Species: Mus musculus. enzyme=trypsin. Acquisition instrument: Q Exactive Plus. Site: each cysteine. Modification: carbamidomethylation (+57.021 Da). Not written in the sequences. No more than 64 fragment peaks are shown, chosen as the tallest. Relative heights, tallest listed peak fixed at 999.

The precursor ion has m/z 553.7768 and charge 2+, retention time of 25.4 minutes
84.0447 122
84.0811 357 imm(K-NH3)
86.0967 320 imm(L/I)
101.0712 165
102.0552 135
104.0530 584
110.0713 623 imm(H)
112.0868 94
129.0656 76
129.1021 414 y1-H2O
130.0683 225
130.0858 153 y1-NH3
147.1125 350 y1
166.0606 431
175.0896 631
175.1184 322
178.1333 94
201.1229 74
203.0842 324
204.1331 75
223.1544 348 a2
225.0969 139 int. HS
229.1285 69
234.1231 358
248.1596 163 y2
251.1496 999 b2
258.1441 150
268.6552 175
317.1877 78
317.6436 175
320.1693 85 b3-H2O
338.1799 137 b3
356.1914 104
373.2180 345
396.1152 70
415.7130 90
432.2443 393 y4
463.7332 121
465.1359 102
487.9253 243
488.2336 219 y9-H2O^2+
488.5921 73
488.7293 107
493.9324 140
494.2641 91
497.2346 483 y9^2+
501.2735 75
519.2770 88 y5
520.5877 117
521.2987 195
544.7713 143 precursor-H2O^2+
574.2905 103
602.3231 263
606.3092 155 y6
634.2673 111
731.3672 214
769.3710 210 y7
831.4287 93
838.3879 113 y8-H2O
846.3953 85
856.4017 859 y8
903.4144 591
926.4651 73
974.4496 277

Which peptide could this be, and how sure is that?
1. LHSYSSPSTK	near certain, 99%

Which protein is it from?
RNA-binding protein 15 (Rbm15, Q0VBL3), residues 122 to 131.

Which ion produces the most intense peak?
That's b2 at m/z 251.1496, in other words the first 2 residues (LH), charge 1+.

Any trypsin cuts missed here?
No.